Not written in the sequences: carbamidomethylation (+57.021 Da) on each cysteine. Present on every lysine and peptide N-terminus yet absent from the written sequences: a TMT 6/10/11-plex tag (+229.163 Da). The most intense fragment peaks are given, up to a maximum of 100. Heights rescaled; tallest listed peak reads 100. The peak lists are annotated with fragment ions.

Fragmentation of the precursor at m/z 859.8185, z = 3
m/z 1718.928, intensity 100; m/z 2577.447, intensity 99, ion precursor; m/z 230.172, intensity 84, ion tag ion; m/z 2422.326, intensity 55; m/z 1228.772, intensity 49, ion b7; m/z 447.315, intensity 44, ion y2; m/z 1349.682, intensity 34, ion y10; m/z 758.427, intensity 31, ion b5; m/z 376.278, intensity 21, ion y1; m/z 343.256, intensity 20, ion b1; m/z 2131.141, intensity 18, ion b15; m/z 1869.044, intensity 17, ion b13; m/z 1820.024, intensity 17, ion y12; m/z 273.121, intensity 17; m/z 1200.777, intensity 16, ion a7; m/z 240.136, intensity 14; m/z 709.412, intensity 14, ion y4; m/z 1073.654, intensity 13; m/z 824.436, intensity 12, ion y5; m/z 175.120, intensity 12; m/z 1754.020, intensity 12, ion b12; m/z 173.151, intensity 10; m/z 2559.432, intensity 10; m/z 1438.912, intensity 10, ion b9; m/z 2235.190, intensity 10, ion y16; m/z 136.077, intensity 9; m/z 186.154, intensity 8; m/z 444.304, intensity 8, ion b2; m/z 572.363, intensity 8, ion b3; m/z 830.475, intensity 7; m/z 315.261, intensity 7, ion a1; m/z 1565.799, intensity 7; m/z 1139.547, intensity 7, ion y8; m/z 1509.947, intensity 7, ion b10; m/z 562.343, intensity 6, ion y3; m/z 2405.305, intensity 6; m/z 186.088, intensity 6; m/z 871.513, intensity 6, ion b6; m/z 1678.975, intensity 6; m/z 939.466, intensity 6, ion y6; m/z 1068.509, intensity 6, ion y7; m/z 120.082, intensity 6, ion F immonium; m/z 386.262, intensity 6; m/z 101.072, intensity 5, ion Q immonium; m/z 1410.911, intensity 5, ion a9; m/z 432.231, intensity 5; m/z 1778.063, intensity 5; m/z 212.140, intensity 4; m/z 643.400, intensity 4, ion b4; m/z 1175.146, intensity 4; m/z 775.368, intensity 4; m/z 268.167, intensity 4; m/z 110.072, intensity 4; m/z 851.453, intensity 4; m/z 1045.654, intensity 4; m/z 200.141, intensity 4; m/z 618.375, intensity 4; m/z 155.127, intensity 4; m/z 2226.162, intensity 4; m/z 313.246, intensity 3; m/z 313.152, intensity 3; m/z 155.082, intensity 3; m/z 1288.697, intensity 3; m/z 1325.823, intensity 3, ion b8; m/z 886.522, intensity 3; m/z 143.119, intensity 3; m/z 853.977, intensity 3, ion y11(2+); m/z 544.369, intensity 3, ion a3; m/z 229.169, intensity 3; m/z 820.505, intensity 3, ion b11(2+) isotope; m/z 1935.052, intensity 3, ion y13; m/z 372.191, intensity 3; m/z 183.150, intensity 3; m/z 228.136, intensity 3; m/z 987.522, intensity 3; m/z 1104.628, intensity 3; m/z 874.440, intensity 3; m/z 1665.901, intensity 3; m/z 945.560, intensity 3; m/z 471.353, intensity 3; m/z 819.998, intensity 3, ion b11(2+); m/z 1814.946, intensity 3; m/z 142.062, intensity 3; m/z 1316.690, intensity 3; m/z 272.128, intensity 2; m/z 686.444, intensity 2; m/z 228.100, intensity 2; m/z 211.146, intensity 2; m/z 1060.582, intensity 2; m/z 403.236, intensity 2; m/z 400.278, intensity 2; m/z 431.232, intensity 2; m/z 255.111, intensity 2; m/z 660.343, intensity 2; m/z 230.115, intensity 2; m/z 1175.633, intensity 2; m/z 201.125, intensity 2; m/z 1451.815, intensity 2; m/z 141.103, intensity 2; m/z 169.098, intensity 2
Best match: LTQADLKPLAEDDFDAK [almost certain]
Mods: only the fixed ones; Formula: C107[13C]12H192N23[15N]3O36; Calculated monoisotopic mass: 2576.4306 Da; Error: +1.2 ppm; Backbone bonds with an ion: 16 of 16; Precursor neutral mass: 2576.434 Da; Cleavage: one end was not made by the enzyme; Residues the ladder does not order: none

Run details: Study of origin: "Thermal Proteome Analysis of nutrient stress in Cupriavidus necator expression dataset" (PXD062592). Organism: Cupriavidus necator H16. Sample details: strain: H16; material: cells. The protein sample was treated with trypsin for digestion. The mass spectrometer was Q Exactive. Note that fragments of known charge are reported as if singly charged.